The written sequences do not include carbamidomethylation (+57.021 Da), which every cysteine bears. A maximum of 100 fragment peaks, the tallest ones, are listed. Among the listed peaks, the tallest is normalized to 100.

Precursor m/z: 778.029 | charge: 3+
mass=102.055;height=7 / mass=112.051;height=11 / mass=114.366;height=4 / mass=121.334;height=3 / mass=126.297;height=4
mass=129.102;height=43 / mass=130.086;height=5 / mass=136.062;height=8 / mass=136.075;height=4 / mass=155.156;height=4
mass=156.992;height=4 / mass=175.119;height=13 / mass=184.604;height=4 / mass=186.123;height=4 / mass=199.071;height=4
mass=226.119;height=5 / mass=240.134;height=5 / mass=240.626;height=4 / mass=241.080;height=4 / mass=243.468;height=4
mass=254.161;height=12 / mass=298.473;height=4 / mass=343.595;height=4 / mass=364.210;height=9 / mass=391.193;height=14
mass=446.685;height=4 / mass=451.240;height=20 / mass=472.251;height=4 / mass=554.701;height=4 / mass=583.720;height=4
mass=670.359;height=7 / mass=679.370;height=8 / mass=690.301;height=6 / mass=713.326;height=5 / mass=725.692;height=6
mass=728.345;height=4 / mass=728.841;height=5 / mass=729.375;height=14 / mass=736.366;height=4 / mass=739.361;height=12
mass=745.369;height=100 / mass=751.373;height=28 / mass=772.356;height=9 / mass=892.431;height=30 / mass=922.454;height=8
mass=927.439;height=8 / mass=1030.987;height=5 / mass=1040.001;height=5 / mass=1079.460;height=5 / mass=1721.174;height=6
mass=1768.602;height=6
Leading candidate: not identified

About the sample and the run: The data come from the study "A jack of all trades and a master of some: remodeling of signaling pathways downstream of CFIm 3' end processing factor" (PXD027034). The analysed material came from Homo sapiens. Sample conditions: material: cultured cells (cell line). Spectra were acquired on Q Exactive HF.